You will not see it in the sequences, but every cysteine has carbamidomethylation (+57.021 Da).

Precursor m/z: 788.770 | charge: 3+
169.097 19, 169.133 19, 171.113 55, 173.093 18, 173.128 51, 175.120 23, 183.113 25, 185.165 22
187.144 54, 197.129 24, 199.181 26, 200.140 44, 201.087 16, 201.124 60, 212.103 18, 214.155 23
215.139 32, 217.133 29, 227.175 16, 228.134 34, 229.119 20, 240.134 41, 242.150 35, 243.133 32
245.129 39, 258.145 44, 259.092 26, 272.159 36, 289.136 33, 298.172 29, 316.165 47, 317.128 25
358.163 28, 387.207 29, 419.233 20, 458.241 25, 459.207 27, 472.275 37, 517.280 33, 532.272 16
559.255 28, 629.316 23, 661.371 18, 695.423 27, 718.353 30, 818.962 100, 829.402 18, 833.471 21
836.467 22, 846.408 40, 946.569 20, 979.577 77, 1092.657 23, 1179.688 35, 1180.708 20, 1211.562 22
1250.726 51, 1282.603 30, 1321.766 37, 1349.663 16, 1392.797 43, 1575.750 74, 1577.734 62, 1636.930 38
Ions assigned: [(187.144, "y3^2 +LLK"), (695.423, "y6 +HQG"), (979.577, "y9 +GQV"), (1092.657, "y10 +I"), (1179.688, "y11 +S"), (1250.726, "y12 +A"), (1321.766, "y13 +A"), (1392.797, "y14 +A"), (1636.930, "y16 +PF"), (818.962, "y16^2"), (171.113, "b2 +VA"), (258.145, "b3 +S"), (629.316, "b6 +LEE"), (240.134, "b3-18"), (272.159, "internal ASL"), (316.165, "internal PFA"), (358.163, "internal EEV"), (387.207, "internal PFAA"), (458.241, "internal PFAAA"), (459.207, "internal SLEE")]
Possible identities:
1. VASLEEVPFAAASIGQVHQGLLK (firm)
Modifications: none
Molecular formula: C107H174N28O32
Calculated monoisotopic mass: 2363.2849 Da
Cleavages seen: 12 of 22
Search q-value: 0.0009
Species: Mus musculus
Observed mass: 2363.288 Da
Order not fixed by the main ion series: V1-A2, L4-E6, P8-F9, G15-V17, H18-G20, L21-K23

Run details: The sample was obtained from Mus musculus. Sample conditions: strain: NOD; material: pancreatic islets. Peptides were produced with trypsin as the protease. Data acquired on timsTOF. Peaks come from MaxQuant's processed lists, in which most multiply charged fragments are given as 1+.